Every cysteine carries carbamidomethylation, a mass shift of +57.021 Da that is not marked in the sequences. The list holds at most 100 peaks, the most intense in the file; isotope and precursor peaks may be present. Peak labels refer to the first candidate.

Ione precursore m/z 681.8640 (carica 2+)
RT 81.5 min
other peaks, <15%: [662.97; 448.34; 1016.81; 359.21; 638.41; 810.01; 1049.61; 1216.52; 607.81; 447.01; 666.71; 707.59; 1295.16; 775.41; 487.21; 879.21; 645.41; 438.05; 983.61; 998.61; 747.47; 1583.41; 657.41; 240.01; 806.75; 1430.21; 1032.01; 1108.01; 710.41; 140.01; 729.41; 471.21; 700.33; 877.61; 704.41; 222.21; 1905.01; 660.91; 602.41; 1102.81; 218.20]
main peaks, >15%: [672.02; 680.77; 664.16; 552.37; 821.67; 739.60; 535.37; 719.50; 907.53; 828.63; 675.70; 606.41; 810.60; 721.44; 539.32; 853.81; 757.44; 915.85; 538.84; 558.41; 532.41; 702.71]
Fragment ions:
y2 +AK	218.20
y4 +TE	448.34
y5 +S	535.37
y6 +A	606.41
y7 +I	719.50
y9 +TS	907.53
b8	757.44
b9 +A	828.63
b6-H2O	539.32
b8-H2O	739.60
b9-H2O	810.60
b11-H2O	998.61
a8	729.41
Call: AAITVTSIASTEAK [secure]
PTMs: none
Calculated mass: 1361.7402 Da
Matched intensity: 25%
Cleavages seen: 6 of 13
Source protein: Immunoglobulin-like fold-containing (dnl_07820, A0A975B4D1)
Location: 177-190
Organism: Desulfonema limicola
Neutral mass: 1361.713 Da
Order not fixed by the main ion series: A1-V5, T6-S7, T11-E12, A13-K14

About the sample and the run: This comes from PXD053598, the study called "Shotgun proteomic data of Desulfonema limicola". The sample was prepared from Desulfonema limicola str. Jadebusen. Proteogenomic study of substrate-dependent catabolic and regulatory networks in the sulfate-reducing family Desulfobacteraceae. This dataset covers shotgun proteomes (soluble fraction) of Desulfonema limicola grown anaerobically with different organic substrates, here butyrate and a fatty acid mix, in biological replicates. Sample conditions: strain: Jadebusen; material: cells; extract: whole-cell urea/thiourea lysate, tryptic in-solution digest (shotgun). Proteins were cut into peptides with trypsin. The data come from Bruker Daltonics amaZon series. Expect fragment mass errors of up to 0.5 m/z.